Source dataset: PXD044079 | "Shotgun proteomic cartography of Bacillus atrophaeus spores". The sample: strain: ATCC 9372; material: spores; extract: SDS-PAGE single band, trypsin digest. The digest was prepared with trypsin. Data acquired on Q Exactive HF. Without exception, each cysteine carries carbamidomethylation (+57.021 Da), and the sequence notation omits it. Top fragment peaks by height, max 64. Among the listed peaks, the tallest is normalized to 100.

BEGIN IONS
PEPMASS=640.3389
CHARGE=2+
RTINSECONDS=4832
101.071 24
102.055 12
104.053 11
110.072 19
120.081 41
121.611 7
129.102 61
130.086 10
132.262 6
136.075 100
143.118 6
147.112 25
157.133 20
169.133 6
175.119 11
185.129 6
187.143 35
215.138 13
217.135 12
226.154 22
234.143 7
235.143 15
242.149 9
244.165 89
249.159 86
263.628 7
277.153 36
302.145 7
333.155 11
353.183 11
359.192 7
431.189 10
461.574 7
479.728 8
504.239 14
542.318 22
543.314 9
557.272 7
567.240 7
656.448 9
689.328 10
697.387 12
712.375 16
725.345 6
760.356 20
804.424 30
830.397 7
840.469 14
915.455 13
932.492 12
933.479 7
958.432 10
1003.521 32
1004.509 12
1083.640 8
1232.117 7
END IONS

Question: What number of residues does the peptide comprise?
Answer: 11 residues in total.

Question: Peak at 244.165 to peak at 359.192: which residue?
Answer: A gap of 115.027 fits aspartate (D), residue mass 115.027.

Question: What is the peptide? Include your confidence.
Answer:
1. LYAQGFQLDPK (99%)

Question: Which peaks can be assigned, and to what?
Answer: 101.071 [imm(Q)], 120.081 [imm(F)], 129.102 [y1-H2O+], 130.086 [y1-NH3+], 136.075 [imm(Y)], 147.112 [y1+], 226.154 [y2-H2O+], 242.149 [int QL], 244.165 [y2+], 249.159 [a2+], 277.153 [b2+], 333.155 [int QGF], 359.192 [y3+], 804.424 [y7+], 915.455 [y8-NH3+], 1003.521 [y9+]

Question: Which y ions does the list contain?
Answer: y1, y2, y3, y7 and y9.

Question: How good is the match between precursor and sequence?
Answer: Calculation gives m/z 640.3377, hence an error of +1.9 ppm.

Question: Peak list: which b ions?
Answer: b2.

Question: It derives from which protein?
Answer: Bacitracin synthetase 1 (BATR1942_19605, A0ABN3ZM13), residues 1829 to 1839.